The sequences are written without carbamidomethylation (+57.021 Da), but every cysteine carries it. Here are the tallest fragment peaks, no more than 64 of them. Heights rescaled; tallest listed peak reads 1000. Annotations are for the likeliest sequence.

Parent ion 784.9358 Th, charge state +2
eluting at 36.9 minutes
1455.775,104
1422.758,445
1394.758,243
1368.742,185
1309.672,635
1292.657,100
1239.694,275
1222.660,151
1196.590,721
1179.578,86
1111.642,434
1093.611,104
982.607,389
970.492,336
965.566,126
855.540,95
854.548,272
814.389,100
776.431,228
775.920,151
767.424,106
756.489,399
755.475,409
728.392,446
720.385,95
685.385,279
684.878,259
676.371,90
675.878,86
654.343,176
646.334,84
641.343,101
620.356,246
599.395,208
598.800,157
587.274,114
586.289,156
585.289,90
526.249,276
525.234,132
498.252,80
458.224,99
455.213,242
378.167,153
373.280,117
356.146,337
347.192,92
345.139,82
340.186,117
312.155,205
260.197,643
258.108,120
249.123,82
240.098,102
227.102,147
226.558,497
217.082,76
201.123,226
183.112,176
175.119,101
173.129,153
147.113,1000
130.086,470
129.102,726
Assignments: 147.113 -> y1 +K | 260.197 -> y2 +I | 373.280 -> y3 +I | 755.475 -> y6 +RPE | 854.548 -> y7 +V | 982.607 -> y8 +Q | 1111.642 -> y9 +E | 1239.694 -> y10 +Q | 620.356 -> y10^2+ | 1368.742 -> y11 +E | 684.878 -> y11^2+ | 1455.775 -> y12 +S | 728.392 -> y12^2+ | 201.123 -> b2 +LS | 458.224 -> b4 +EQ | 814.389 -> b7 +EQV | 970.492 -> b8 +R | 1196.590 -> b10 +PE | 598.800 -> b10^2+ | 1309.672 -> b11 +I | 1422.758 -> b12 +I | 129.102 -> y1-18 | 130.086 -> y1-17 | 675.878 -> y11-18^2+ | 676.371 -> y11-17^2+ | 183.112 -> b2-18 | 312.155 -> b3-18 | 1292.657 -> b11-17 | 646.334 -> b11-18^2+ | 173.129 -> a2 | 1394.758 -> a12 | 217.082 -> int. SE | 227.102 -> int. PE | 240.098 -> int. EQ-18 | 258.108 -> int. EQ | 340.186 -> int. PEI | 345.139 -> int. SEQ | 685.385 -> y11^2+ isotope
Top candidate: LSEQEQVRPEIIK (near certain)
Mods: none | Elemental formula: C68H117N19O23 | Precursor mass error: +0.0 ppm | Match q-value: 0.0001 | Protein match: Corrinoid adenosyltransferase (Ferpe_0369, H9UAG6) | Protein positions: 133-145 | Stretches of unproven order: P9-E10

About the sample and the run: Derived from Fervidobacterium pennivorans DSM 9078. Peptides were generated by digestion with trypsin. Instrument = Orbitrap Exploris 480.